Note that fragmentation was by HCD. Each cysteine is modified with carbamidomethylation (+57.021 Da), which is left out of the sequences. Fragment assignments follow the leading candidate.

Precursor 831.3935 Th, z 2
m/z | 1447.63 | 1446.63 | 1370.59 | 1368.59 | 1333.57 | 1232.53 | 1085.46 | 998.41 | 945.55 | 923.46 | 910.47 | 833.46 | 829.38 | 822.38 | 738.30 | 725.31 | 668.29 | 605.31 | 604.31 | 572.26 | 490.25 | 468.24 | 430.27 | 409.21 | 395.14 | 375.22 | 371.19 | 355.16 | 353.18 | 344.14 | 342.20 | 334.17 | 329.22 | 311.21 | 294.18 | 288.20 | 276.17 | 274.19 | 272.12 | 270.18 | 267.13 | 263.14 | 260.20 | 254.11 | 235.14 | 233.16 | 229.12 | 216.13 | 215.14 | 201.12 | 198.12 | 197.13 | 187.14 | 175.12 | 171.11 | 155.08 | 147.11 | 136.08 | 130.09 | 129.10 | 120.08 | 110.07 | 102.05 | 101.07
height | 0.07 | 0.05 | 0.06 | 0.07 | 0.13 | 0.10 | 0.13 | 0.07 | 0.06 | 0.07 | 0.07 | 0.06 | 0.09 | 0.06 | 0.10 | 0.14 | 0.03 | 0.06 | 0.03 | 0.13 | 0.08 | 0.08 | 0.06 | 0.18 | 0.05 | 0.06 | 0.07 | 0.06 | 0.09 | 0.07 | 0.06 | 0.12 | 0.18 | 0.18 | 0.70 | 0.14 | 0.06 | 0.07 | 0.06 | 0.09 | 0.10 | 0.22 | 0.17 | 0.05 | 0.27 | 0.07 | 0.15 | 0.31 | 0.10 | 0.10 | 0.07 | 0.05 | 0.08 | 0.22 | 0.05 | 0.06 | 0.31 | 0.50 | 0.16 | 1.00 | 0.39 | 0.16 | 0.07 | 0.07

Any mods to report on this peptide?
Yes. On the peptide: deamidation on N13.

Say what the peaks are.
147.11	y1
294.18	y2
409.21	y3
668.29	y6
725.31	y7
998.41	y9
1085.46	y10
1232.53	y11
1333.57	y12
216.13	b2
329.22	b3
430.27	b4
129.10	y1-H2O
130.09	y1-NH3
276.17	y2-H2O
198.12	b2-H2O
311.21	b3-H2O
822.38	prec-H2O^2
395.14	internal FSC
120.08	imm F

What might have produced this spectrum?
SKLTFSCLGGSDN[Deamidated]FK
Posterior probability: 99%

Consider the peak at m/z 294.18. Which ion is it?
Peak at m/z 294.18, assigned y2: the last 2 residues (FK), charge 1+.

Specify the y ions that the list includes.
y1, y2, y3, y6, y7, y9, y10, y11 and y12.

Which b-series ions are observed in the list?
b2, b3 and b4.